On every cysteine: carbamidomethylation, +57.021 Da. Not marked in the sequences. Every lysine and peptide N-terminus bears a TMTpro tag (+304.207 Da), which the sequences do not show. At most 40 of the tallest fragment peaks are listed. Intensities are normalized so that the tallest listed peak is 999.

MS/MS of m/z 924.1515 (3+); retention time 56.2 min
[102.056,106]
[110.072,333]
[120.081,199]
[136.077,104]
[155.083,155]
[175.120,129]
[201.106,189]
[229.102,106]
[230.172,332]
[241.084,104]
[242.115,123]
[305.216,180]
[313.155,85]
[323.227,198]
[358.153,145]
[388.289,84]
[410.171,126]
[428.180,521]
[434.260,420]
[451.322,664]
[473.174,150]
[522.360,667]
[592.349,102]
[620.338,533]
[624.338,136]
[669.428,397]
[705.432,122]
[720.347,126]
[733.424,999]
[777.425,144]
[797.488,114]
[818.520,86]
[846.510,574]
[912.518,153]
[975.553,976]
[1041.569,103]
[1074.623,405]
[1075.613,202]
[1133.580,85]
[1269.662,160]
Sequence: EWLIEVPGSADPMEDQFAK
Reliability: firm, 99%
Next best: none found
Formula: C113[13C]14H194N24[15N]4O38S | Precursor error: +5.3 ppm | Share of listed intensity explained: 79% | Bond coverage: 13 of 18 | Protein match: Ribosome biogenesis regulatory protein homolog (Rrs1, Q9CYH6) | Protein's organism: Mus musculus | Measured neutral mass: 2769.433 Da
Peak annotations: 102.06 [imm E]; 120.08 [imm F]; 155.08 [int PG]; 201.11 [int PM-CO]; 229.10 [int PM]; 242.12 [int PGS]; 305.22 [tag ion]; 313.16 [int PGSA]; 428.18 [int PGSAD]; 434.26 [b1]; 451.32 [y1]; 473.17 [int DPME]; 522.36 [y2]; 592.35 [a2]; 620.34 [b2]; 669.43 [y3]; 705.43 [a3]; 733.42 [b3]; 797.49 [y4]; 818.52 [a4]; 846.51 [b4]; 912.52 [y5]; 975.55 [b5]; 1041.57 [y6]; 1074.62 [b6]; 1269.66 [y8]

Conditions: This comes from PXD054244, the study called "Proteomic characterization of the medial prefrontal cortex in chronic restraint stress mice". The analysed material came from Mus musculus. Recorded for this sample: material: medial prefrontal cortex. The sample was digested using trypsin. Spectra were acquired on Orbitrap Fusion Lumos.